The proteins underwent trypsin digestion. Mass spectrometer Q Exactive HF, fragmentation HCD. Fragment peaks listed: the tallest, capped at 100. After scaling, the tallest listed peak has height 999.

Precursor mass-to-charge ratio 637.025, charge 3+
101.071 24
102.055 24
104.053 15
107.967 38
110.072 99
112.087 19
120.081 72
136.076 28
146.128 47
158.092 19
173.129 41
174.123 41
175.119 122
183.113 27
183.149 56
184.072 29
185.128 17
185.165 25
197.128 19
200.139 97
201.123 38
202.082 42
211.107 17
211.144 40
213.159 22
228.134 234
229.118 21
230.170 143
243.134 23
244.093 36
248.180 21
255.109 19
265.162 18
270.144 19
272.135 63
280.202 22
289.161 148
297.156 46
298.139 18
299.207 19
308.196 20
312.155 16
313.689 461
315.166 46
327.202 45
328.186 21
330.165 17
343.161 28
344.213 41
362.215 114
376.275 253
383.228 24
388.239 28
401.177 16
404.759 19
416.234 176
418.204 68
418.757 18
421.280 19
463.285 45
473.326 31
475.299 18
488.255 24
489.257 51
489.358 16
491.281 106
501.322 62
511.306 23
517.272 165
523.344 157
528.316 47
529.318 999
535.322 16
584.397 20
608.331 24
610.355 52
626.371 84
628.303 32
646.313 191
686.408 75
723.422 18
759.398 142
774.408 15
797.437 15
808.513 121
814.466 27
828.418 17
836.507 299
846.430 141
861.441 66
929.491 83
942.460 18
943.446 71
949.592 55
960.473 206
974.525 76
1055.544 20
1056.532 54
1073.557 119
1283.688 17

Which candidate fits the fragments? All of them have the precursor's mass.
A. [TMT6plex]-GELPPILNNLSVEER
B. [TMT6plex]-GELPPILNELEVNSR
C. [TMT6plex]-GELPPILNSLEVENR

Choice C ([TMT6plex]-GELPPILNSLEVENR). A count of matched b and y ions gives 11 for A, 11 for B and 16 for C.

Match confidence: 0.99
Fragment assignments:
* 102.055 = Imm-E
* 112.087 = Imm-R-NH3
* 158.092 = y1-NH3+
* 173.129 = SL-CO internal
* 175.119 = y1+
* 183.113 = SL-H2O internal
* 183.149 = LP-CO internal
* 184.072 = NS-H2O internal
* 200.139 = LN-CO internal
* 201.123 = SL internal
* 202.082 = NS internal
* 211.107 = EV-H2O internal
* 211.144 = LP internal
* 228.134 = LN internal
* 229.118 = EV internal
* 230.170 = tag ion
* 243.134 = EL internal
* 244.093 = EN internal
* 272.135 = y2-NH3+
* 289.161 = y2+
* 297.156 = LNS-H2O internal
* 308.196 = LPP internal
* 312.155 = SLE-H2O internal
* 315.166 = LNS internal
* 330.165 = SLE internal
* 343.161 = VEN internal
* 388.239 = a2+
* 401.177 = y3-NH3+
* 416.234 = b2+
* 418.204 = y3+
* 421.280 = LPPI internal
* 501.322 = a3+
* 511.306 = b3-H2O+
* 517.272 = y4+
* 529.318 = b3+
* 535.322 = PPILN internal
* 626.371 = b4+
* 628.303 = y5-H2O+
* 646.313 = y5+
* 723.422 = b5+
* 759.398 = y6+
* 808.513 = a6+
* 828.418 = y7-H2O+
* 836.507 = b6+
* 846.430 = y7+
* 942.460 = y8-H2O+
* 943.446 = y8-NH3+
* 949.592 = b7+
* 960.473 = y8+
* 1055.544 = y9-H2O+
* 1056.532 = y9-NH3+
* 1073.557 = y9+
* 1283.688 = y11+